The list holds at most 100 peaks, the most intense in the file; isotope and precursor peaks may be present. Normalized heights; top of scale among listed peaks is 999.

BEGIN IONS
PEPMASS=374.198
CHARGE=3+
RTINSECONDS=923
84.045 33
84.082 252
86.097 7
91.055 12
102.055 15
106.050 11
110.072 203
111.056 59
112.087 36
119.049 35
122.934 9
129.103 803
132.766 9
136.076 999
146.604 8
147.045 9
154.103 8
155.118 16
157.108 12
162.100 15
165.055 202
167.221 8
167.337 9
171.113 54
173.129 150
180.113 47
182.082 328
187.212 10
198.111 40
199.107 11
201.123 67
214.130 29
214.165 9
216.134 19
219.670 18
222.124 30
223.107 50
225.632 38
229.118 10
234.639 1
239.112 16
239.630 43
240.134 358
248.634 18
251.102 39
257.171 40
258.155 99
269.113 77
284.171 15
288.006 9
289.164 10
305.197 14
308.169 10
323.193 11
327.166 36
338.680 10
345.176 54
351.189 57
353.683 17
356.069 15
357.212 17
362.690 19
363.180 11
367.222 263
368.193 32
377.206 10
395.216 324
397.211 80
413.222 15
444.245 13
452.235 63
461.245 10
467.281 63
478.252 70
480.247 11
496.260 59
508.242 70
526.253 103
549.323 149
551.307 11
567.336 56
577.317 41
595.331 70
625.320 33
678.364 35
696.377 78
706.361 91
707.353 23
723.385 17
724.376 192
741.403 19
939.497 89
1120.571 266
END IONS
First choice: RTHTVEKSY, probability 0.99
Formula: C48H77N15O16
Monoisotopic mass: 1119.5673 Da
Explained intensity: 65%
Bonds covered: 7 of 8
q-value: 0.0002
Source protein: Zinc finger protein 354A (ZNF354A, O60765)
Location: 290-298
Fragment annotation: 136.076 imm. Y, 182.082 y1, 395.216 b3, 1120.571 p, 367.222 a3, 84.082 imm. K-17, 110.072 imm. H, 724.376 b6, 173.129 internal TV-28, 526.253 y4, 258.155 b2, 706.361 b6-18, 939.497 b8, 397.211 y3, 696.377 a6, 269.113 y2, 595.331 b5, 478.252 b4-18, 508.242 y4-18, 201.123 internal TV, 496.260 b4, 567.336 a5, 345.176 internal EKS, 239.630 b4-18^2+, 577.317 b5-18, 198.111 b3^2+, 251.102 y2-18, 112.087 imm. R-17, 327.166 internal EKS-18, 84.045 imm. E-18, 625.320 y5, 368.193 p-18^3+, 707.353 b6-17, 362.690 b6^2+, 216.134 internal KS, 248.634 b4^2+, 353.683 b6-18^2+, 357.212 internal VEK, 239.112 internal TH, 102.055 imm. E, 444.245 internal VEKS, 199.107 y3^2+, 377.206 b3-18, 461.245 b8-18^2+, 289.164 b5-18^2+, 229.118 internal VE

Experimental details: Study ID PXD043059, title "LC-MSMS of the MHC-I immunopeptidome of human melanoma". Organism: Homo sapiens. Conditions of this sample: extract: MHC class I immunoprecipitated peptides. Enzyme: none (no digestion step). Instrument of acquisition: orbitrap.